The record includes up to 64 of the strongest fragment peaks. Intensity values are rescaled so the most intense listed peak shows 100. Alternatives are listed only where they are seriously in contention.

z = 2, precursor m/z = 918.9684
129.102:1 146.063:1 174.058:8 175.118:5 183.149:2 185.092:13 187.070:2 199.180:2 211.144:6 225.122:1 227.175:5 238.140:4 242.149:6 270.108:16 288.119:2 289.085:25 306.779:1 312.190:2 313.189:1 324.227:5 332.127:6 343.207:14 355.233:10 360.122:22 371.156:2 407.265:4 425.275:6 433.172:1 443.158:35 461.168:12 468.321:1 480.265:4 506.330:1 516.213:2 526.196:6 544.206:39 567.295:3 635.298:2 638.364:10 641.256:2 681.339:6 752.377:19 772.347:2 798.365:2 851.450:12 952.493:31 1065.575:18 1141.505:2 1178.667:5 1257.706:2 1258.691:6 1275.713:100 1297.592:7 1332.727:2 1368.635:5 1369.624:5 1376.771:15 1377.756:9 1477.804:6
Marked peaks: y1 at 175.118, y3 at 343.207, y4 at 480.265, y5 at 567.295, y6 at 681.339, y7 at 752.377, y8 at 851.450, y9 at 952.493, y10 at 1065.575, y11 at 1178.667, y12 at 1275.713, y12++ at 638.364, y13 at 1376.771, y14 at 1477.804, b1 at 174.058, b2 at 289.085, b3 at 360.122, b4 at 461.168, b7 at 772.347, y12-H2O at 1257.706, y12-NH3 at 1258.691, b4-H2O at 443.158, b5-H2O at 544.206, b6-H2O at 641.256, a1 at 146.063, a3 at 332.127, a4 at 433.172, int PL-CO at 183.149, int DA at 187.070, int LL-CO at 199.180, int PL at 211.144, int LL at 227.175, int DAT-H2O at 270.108, int DAT at 288.119, int TPL at 312.190, int PLL at 324.227, int TPLL at 425.275
Putative peptide: [Acetyl]-MDATTPLLTVANSHPAR, very strong
Mods: acetylation on the N-terminus | Formula: C78H129N23O26S | Monoisotopic mass: 1835.9200 Da | Backbone bonds with an ion: 15 of 16 | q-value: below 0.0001 | Source protein: Vacuolar calcium ion transporter (VCX1, Q99385) | Taxon: Saccharomyces cerevisiae

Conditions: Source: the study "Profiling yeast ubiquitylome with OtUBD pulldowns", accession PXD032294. The sample was obtained from Saccharomyces cerevisiae. Sample conditions: material: whole cell lysate, affinity pulldown eluate; medium: YPD; time: mid-exponential phase. Cleavage enzyme: trypsin. The measurements were made on Q Exactive.